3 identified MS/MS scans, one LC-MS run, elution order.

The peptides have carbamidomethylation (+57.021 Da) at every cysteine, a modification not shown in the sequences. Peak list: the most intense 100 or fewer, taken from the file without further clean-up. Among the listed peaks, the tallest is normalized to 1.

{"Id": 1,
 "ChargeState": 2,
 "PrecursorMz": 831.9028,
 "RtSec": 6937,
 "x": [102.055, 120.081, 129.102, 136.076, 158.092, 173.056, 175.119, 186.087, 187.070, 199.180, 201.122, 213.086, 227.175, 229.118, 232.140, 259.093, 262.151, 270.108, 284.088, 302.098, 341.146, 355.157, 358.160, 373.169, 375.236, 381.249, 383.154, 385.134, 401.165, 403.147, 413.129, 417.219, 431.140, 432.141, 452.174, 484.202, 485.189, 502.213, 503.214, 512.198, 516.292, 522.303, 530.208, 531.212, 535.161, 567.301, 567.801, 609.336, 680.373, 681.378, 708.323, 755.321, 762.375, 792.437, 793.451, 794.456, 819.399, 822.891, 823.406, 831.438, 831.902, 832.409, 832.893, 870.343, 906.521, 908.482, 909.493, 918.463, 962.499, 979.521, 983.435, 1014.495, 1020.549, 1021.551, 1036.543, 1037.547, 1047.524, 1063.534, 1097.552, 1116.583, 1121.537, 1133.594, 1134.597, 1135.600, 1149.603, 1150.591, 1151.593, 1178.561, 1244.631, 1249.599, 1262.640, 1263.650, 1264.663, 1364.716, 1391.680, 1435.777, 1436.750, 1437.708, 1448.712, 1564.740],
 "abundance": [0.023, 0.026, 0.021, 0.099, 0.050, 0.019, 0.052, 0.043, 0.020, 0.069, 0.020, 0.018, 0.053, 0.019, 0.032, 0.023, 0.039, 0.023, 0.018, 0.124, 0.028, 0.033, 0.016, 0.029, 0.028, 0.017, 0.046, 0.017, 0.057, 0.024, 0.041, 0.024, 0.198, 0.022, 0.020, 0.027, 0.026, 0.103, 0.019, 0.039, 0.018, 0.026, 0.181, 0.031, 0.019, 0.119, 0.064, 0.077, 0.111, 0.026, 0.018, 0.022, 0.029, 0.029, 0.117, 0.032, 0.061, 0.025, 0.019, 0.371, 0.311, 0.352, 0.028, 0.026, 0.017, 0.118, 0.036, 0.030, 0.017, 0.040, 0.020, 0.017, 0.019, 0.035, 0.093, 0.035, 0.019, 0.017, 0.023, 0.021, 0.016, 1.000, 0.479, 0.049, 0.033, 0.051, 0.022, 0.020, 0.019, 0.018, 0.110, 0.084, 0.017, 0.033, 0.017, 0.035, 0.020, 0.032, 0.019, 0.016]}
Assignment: VN(deam)GEEPGADIASFLSR
Reliability: 98%
Mods: deamidation on N2
Theoretical neutral mass: 1661.7897 Da
Error: +0.8 ppm
Bond coverage: 14 of 15
Precursor neutral mass: 1661.791 Da
Peak annotations:
  175.119 y1
  262.151 y2
  375.236 y3
  522.303 y4
  609.336 y5
  680.373 y6
  793.451 y7
  908.482 y8
  979.521 y9
  1036.543 y10
  1133.594 y11
  567.301 y11^2
  1262.640 y12
  1391.680 y13
  1448.712 y14
  401.165 b4
  530.208 b5
  755.321 b8
  870.343 b9
  983.435 b10
  158.092 y1-NH3
  962.499 y9-NH3
  1244.631 y12-H2O
  383.154 b4-H2O
  512.198 b5-H2O
  373.169 a4
  502.213 a5
  822.891 p-H2O^2
  831.902 p^2
  173.056 internal N(deam)G
  187.070 internal GE
  201.122 internal LS
  229.118 internal DI
  259.093 internal EE
  284.088 internal N(deam)GE-H2O
  302.098 internal N(deam)GE
  341.146 internal PGAD
  431.140 internal N(deam)GEE
  102.055 E immonium
  120.081 F immonium
  432.141 internal N(deam)GEE+i
  503.214 a5+i
  531.212 b5+i
  567.801 y11^2+i
  681.378 y6+i
  794.456 y7+i
  832.409 p^2+i
  909.493 y8+i
  1037.547 y10+i
  1134.597 y11+i
  1135.600 y11+2i
  1263.650 y12+i
  1264.663 y12+2i

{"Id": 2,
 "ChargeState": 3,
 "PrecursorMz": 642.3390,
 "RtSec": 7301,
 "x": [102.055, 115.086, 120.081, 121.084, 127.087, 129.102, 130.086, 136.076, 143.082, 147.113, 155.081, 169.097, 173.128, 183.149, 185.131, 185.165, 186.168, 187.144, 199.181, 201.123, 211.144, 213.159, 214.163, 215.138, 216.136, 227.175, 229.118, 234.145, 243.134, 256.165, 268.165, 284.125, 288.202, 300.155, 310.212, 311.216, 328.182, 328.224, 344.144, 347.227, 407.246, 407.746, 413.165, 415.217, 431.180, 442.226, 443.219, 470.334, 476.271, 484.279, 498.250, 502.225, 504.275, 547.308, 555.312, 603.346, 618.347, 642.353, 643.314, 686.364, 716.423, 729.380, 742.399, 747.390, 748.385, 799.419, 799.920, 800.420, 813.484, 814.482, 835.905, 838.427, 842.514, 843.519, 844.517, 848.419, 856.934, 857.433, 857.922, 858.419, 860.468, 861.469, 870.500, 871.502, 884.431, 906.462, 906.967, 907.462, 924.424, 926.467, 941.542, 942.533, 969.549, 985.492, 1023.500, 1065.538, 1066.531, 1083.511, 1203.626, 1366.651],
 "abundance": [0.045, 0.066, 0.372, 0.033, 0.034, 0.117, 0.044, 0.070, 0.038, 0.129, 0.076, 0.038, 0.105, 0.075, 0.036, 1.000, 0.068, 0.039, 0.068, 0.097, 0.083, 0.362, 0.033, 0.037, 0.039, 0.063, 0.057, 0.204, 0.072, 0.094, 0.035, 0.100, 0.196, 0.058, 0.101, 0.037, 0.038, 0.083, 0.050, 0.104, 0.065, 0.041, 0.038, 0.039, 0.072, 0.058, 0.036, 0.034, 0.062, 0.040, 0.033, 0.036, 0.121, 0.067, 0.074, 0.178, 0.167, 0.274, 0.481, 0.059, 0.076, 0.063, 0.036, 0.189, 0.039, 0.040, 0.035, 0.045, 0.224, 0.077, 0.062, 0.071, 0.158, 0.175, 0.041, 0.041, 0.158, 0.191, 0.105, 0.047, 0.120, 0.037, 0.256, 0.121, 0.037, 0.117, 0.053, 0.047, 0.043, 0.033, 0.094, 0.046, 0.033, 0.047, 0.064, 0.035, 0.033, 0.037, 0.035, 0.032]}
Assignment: IVDDLSSLTVLEAAELSK with a sodium ion in place of a proton (+21.982 Da) (unlocalised)
Reliability: 90%
Precursor neutral mass: 1923.995 Da
Peak annotations:
  147.113 y1
  234.145 y2
  347.227 y3
  476.271 y4
  547.308 y5
  618.347 y6
  747.390 y7
  860.468 y8
  799.419 y15^2
  856.934 y16^2
  906.462 y17^2
  213.159 b2
  328.182 b3
  1065.538 b10
  129.102 y1-H2O
  130.086 y1-NH3
  216.136 y2-H2O
  729.380 y7-H2O
  941.542 y9-H2O
  942.533 y9-NH3
  848.419 y16-NH3^2
  185.165 a2
  102.055 E immonium
  186.168 a2+i
  214.163 b2+i
  799.920 y15^2+i
  800.420 y15^2+2i
  857.433 y16^2+i
  861.469 y8+i
  906.967 y17^2+i
  907.462 y17^2+2i

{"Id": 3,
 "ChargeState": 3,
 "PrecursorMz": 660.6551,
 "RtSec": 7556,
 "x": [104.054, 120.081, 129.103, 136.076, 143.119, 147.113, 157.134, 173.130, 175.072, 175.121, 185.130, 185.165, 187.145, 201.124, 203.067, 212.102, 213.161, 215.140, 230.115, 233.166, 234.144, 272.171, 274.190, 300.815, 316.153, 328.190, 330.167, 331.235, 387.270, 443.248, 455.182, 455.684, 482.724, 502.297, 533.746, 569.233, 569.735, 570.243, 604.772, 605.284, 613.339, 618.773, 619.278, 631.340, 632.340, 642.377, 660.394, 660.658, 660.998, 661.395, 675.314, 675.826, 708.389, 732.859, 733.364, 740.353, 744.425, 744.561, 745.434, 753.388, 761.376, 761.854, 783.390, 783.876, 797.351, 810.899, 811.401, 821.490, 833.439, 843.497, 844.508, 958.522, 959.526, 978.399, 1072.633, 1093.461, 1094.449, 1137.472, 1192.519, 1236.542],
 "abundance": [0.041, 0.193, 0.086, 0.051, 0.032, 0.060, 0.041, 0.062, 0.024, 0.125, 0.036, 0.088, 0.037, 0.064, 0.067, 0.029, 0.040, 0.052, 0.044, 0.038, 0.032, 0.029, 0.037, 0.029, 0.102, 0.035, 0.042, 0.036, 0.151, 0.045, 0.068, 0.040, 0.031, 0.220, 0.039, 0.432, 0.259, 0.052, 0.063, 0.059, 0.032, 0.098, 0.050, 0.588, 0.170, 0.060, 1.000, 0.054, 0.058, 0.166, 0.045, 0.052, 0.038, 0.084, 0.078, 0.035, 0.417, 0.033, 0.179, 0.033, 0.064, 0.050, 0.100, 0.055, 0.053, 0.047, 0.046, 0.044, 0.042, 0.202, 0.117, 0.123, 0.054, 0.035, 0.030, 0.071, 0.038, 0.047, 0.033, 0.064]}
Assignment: SDLVTPEELDVIEDIVR plus a potassium ion in place of a proton (+37.956 Da), site not determined
Reliability: 90%
Precursor neutral mass: 1978.943 Da
Peak annotations:
  175.121 y1
  274.190 y2
  387.270 y3
  502.297 y4
  631.340 y5
  744.425 y6
  843.497 y7
  958.522 y8
  732.859 y12^2
  783.390 y13^2
  203.067 b2
  316.153 b3
  1137.472 b10
  1236.542 b11
  613.339 y5-H2O
  675.314 y11-H2O^2
  675.826 y11-NH3^2
  175.072 a2
  660.658 p^3
  173.130 internal VT-CO
  185.165 internal LV-CO
  201.124 internal VT
  213.161 internal LV
  328.190 internal DLV
  632.340 y5+i
  660.998 p^3+i
  733.364 y12^2+i
  745.434 y6+i
  844.508 y7+i
  959.526 y8+i

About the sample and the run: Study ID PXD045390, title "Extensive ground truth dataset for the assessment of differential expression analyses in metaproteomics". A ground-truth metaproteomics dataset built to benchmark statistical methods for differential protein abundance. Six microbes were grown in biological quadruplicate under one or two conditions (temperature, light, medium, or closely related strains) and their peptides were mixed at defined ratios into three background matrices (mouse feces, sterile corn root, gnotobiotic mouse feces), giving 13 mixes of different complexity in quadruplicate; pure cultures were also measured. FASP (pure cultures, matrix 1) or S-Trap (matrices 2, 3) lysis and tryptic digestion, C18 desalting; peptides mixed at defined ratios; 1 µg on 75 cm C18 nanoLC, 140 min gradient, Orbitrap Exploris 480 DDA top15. enzyme=trypsin. The fragmentation method was HCD, and the measurements were made on Orbitrap Exploris 480.